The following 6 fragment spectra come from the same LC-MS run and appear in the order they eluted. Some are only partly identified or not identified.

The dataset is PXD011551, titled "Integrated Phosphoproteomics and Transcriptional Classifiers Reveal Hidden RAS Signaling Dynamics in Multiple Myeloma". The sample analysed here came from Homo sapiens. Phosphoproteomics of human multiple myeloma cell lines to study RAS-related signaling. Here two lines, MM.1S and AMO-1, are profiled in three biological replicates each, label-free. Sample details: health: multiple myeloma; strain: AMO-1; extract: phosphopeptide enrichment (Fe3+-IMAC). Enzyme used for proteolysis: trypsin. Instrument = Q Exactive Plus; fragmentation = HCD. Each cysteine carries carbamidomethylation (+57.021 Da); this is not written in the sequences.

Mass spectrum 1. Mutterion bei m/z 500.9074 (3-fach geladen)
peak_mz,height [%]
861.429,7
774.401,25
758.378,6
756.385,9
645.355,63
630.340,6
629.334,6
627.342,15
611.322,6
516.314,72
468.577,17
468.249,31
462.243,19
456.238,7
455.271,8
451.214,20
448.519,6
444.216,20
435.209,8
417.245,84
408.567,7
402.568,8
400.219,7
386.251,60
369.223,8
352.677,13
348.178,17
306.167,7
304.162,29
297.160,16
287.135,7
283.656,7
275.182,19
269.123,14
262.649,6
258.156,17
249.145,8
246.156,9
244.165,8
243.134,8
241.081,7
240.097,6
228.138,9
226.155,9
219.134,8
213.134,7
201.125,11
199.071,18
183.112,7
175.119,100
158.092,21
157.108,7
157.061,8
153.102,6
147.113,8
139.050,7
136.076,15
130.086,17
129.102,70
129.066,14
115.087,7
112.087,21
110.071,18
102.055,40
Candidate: RTKS(ph)SSEEVLER
Confidence: 0.80
Runners-up: RTKSS(ph)SEEVLER [0.15]
Source protein: Sodium/hydrogen exchanger 7 (SLC9A7, Q96T83)
Neutral mass: 1499.700 Da
Peaks accounted for (best match): 175.119 y(1), 417.245 y(3), 516.314 y(4), 645.355 y(5), 386.251 b(3), 102.055 Imm-E, 468.249 prec-98(3+), 304.162 y(2), 774.401 y(6), 112.087 Imm-R-17, 158.092 y(1)-17, 444.216 b(8)-98(2+), 258.156 b(2), 627.342 y(5)-18, 756.385 y(6)-18, 228.138 b(4)-98(2+), 455.271 b(4)-98, 369.223 b(3)-17, 243.134 internal-LE, 400.219 y(3)-17, 861.429 y(7), 157.108 y(1)-18, 287.135 y(2)-17, 758.378 b(7)-98, 629.334 b(6)-98

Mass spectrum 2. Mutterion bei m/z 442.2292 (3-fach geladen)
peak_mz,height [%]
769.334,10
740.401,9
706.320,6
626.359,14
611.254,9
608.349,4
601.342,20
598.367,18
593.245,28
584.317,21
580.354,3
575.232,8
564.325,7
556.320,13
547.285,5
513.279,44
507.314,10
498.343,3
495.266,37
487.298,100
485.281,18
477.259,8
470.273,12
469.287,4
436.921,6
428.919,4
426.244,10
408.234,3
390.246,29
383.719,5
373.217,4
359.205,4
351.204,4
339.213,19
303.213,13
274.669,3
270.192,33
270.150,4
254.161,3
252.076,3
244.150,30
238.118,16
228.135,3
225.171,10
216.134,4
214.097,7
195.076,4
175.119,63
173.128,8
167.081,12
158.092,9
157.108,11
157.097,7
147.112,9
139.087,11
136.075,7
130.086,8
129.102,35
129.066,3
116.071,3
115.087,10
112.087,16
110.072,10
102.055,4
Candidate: RLS(ph)SSLNPSKR
Confidence: 0.75
Runners-up: RLSS(ph)SLNPSKR [0.20]; RLSSS(ph)LNPSKR [0.05]
Source protein: Serine/threonine-protein kinase ATR (ATR, Q13535)
Neutral mass: 1323.666 Da
Peaks accounted for (best match): 487.298 y(4), 175.119 y(1), 513.279 b(5)-98, 270.192 b(2), 244.150 y(4)(2+), 390.246 y(3), 593.245 b(5)-18, 584.317 y(5)-17, 601.342 y(5), 339.213 b(3)-98, 112.087 Imm-R-17, 626.359 b(6)-98, 303.213 y(2), 470.273 y(4)-17, 157.108 y(1)-18, 426.244 b(4)-98, 611.254 b(5), 740.401 b(7)-98, 158.092 y(1)-17, 216.134 internal-SK, 373.217 y(3)-17, 469.287 y(4)-18, 228.135 internal-LN

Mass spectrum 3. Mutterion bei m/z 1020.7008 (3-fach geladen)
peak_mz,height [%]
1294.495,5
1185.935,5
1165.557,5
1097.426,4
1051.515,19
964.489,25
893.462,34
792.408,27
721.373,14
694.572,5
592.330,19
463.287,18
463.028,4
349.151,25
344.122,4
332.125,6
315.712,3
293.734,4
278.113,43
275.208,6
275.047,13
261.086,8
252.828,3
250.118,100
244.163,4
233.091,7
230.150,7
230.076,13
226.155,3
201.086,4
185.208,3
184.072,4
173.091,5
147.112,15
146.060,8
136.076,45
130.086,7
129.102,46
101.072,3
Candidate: NYAES(ph)DHS(ph)EDEDNDNNSATAEESTKK
Confidence: 0.80
Runners-up: NYAES(ph)DHSEDEDNDNNS(ph)ATAEESTKK [0.05]; another sequence or form [0.15]
Source protein: Arginine-glutamic acid dipeptide repeats protein (RERE, Q9P2R6)
Neutral mass: 3059.081 Da
Peaks accounted for (best match): 250.118 a(2), 129.102 y(1)-18, 136.076 Imm-Y, 278.113 b(2), 893.462 y(8), 792.408 y(7), 964.489 y(9), 349.151 b(3), 592.330 y(5), 1051.515 y(10), 463.287 y(4), 147.112 y(1), 721.373 y(6), 230.076 internal-DN, 261.086 b(2)-17, 230.150 internal-TK, 130.086 y(1)-17, 275.208 y(2), 332.125 b(3)-17, 1165.557 y(11), 173.091 internal-AT, 344.122 internal-NDN, 201.086 internal-AE

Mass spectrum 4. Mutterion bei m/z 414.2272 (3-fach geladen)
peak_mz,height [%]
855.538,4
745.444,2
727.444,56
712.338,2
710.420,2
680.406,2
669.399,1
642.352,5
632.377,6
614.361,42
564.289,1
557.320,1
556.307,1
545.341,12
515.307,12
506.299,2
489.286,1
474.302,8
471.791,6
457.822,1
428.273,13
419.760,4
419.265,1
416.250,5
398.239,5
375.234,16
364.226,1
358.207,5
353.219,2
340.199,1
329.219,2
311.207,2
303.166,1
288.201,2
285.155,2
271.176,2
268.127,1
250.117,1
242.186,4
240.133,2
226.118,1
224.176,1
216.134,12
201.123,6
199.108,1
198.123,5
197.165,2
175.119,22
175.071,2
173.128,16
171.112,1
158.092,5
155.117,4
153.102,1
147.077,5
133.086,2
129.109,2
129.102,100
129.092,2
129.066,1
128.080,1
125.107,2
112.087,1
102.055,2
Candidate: LSSKLS(ph)AVSLR
Confidence: 0.99
PTMs: phosphorylation on S6
Backbone bonds with an ion: 9 of 10
Source protein: Sorting nexin-17 (SNX17, Q15036)
Neutral mass: 1239.660 Da
Peaks accounted for: 727.444 y(7)-98, 614.361 y(6)-98, 175.119 y(1), 375.234 y(3), 173.128 a(2), 428.273 y(8)-98(2+), 515.307 y(10)-98(2+), 545.341 y(5), 216.134 internal-SK, 474.302 y(4), 471.791 y(9)-98(2+), 201.123 b(2), 416.250 b(4), 198.123 internal-SK-18, 398.239 b(4)-18, 358.207 y(3)-17, 147.077 internal-SS-28, 158.092 y(1)-17, 855.538 y(8)-98, 242.186 internal-KL, 271.176 y(2)-17, 329.219 internal-SKL, 712.338 y(6), 175.071 internal-SS, 288.201 y(2), 311.207 internal-SKL-18, 285.155 internal-SSK-18, 364.226 y(7)-98(2+), 303.166 internal-SSK, 112.087 Imm-R-17, 564.289 y(10)(2+), 171.112 internal-AV, 669.399 b(7)-98

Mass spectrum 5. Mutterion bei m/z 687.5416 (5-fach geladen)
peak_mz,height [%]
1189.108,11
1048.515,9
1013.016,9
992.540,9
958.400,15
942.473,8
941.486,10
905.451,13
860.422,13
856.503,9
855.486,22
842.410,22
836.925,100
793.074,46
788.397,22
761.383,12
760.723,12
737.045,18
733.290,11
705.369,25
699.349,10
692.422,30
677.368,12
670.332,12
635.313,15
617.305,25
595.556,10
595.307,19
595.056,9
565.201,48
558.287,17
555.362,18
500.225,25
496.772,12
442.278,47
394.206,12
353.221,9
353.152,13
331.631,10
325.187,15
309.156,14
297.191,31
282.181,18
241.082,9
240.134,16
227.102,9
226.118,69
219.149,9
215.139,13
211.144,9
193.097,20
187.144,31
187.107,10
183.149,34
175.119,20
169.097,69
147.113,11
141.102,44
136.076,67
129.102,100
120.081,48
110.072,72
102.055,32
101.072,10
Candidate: AST(ph)PQPAPAGVPALASQHPPEEEVHYHLPVAR
Confidence: 0.70
Runners-up: AS(ph)TPQPAPAGVPALASQHPPEEEVHYHLPVAR [0.25]
Source protein: Msx2-interacting protein (SPEN, Q96T58)
Neutral mass: 3432.672 Da
Peaks accounted for (best match): 836.925 y(14)(2+), 110.072 Imm-H, 169.097 internal-PA, 226.118 internal-PQ, 136.076 Imm-Y, 565.201 b(5), 442.278 y(4), 793.074 y(21)(3+), 141.102 internal-PA-28, 183.149 internal-LP-28, 102.055 Imm-E, 692.422 y(6), 855.486 y(7), 788.397 y(13)(2+), 175.119 y(1), 555.362 y(5), 282.181 internal-PAL, 737.045 y(19)(3+), 558.287 y(14)(3+), 240.134 internal-APA, 635.313 b(7)-98, 958.400 b(10), 325.187 internal-PAGV, 905.451 y(15)(2+), 860.422 b(10)-98, 760.723 y(20)(3+), 394.206 internal-PQPA, 496.772 y(8)(2+), 733.290 b(7), 1189.108 y(21)(2+), 699.349 y(18)(3+), 101.072 Imm-Q, 211.144 internal-LP, 227.102 internal-PE, 992.540 y(8), 1013.016 y(17)(2+), 353.221 internal-PALA, 1048.515 y(18)(2+)

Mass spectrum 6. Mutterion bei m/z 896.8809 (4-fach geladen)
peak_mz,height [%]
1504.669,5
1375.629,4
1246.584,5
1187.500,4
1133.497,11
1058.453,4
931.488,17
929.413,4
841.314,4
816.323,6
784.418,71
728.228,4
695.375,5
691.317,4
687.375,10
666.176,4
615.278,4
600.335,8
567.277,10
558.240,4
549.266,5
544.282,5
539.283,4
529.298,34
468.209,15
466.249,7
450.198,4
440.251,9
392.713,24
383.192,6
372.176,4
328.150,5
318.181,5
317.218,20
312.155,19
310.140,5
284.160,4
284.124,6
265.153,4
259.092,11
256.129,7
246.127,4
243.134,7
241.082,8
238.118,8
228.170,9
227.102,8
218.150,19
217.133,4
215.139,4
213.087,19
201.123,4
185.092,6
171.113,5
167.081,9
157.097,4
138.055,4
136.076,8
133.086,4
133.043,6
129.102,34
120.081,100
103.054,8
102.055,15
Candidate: IGFPETTEEELEEIAS(ph)ENS(ph)DCIFPSAPDVKA
Confidence: 0.90
PTMs: phosphorylation on S16 and phosphorylation on S19
Backbone bonds with an ion: 13 of 30
Source protein: Serine-threonine kinase receptor-associated protein (STRAP, Q9Y3F4)
Neutral mass: 3583.494 Da
Peaks accounted for: 120.081 Imm-F, 784.418 y(8), 529.298 y(5), 392.713 y(8)(2+), 317.218 y(3), 218.150 y(2), 213.087 internal-PD, 312.155 internal-PDV, 931.488 y(9), 102.055 Imm-E, 468.209 internal-PSAPD, 1133.497 b(10), 259.092 internal-EE, 567.277 internal-PSAPDV, 440.251 internal-PDVK, 228.170 internal-VK, 167.081 internal-PS-18, 238.118 internal-PSA-18, 227.102 internal-PE, 600.335 y(6), 241.082 internal-EE-18, 256.129 internal-PSA, 466.249 y(9)(2+), 243.134 internal-EL, 185.092 internal-PS, 133.043 Imm-C(cam), 383.192 internal-APDV, 284.124 internal-APD, 328.150 internal-PET, 171.113 b(2), 544.282 b(5), 1504.669 b(13), 318.181 b(3), 1246.584 b(11), 310.140 internal-PET-18, 372.176 internal-EEL, 201.123 y(2)-17, 558.240 internal-PETTE, 1375.629 b(12), 265.153 y(5)(2+), 215.139 internal-EL-28, 157.097 internal-PS-28